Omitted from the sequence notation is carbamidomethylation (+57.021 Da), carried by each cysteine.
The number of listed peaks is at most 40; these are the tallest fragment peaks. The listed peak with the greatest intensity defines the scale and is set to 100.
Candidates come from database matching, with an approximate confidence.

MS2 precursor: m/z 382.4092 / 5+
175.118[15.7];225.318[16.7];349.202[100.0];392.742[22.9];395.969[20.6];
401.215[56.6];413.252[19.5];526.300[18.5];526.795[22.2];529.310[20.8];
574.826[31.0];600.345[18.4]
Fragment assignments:
y1	175.118
y3	401.215
y4	529.310
y5	600.345
y6^2	349.202
y7^2	413.252
y9^2	526.300
y10^2	574.826
Sequence: AKESSEKPPEKPAKPER [very strong]
Mass error: -0.8 ppm | Bond coverage: 8 of 16 | Organism: Homo sapiens | Observed mass: 1907.010 Da

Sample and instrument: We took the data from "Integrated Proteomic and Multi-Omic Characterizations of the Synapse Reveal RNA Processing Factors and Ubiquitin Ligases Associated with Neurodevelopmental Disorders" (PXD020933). Organisms in this study: Homo sapiens and Mus musculus. Sample conditions: strain: hiPSC-derived induced neurons; material: induced neurons; time: 3 weeks; extract: postsynaptic density fraction. The protein sample was treated with trypsin for digestion. Fragmentation was carried out by HCD, with Q Exactive as the instrument.